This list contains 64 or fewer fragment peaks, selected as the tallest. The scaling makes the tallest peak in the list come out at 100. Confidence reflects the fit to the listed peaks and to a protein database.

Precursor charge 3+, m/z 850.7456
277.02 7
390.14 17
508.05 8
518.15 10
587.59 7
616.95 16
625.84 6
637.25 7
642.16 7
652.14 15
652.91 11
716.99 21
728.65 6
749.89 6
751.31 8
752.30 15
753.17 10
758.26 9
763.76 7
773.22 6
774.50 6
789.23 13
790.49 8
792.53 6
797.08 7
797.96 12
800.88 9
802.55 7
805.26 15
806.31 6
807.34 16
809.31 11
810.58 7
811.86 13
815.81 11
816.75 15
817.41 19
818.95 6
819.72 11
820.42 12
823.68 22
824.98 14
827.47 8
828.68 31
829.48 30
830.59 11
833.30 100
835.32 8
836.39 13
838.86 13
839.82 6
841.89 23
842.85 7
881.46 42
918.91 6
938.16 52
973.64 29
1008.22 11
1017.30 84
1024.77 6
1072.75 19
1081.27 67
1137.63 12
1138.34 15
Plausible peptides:
1) M(ox)ELQSALEEAEASLEHEEGK(tmtpro)	very strong, 99%
PTMs: oxidation on M1 and a TMTpro tag on K20; Molecular formula: C100[13C]7H173N25[15N]2O42S; Precursor error: +0.9 ppm; Cleavages seen: 10 of 19; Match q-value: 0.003; Protein: Myosin-7 (MYH7, P12883); Location: 1538-1557; Taxon: Homo sapiens; Measured neutral mass: 2549.215 Da; Residues the ladder does not order: M1-E2, E11-A12, S13-E17, E18-K20
Fragment ions: [(277.02, "b2"), (390.14, "b3"), (518.15, "b4"), (616.95, "y8^2"), (625.84, "y14^3"), (637.25, "y3"), (716.99, "y10^2"), (752.30, "y11^2"), (789.23, "b7"), (881.46, "y13^2"), (938.16, "y14^2"), (973.64, "y15^2"), (1017.30, "y16^2"), (1081.27, "y17^2"), (1137.63, "y18^2")]

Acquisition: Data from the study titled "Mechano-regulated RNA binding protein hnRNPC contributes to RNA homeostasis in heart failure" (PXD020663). The sample was sourced from Homo sapiens. Enzyme: trypsin. MS/MS on Orbitrap Fusion Lumos, fragmentation by CID. Fragment masses are of low resolution, good to about 0.5 m/z.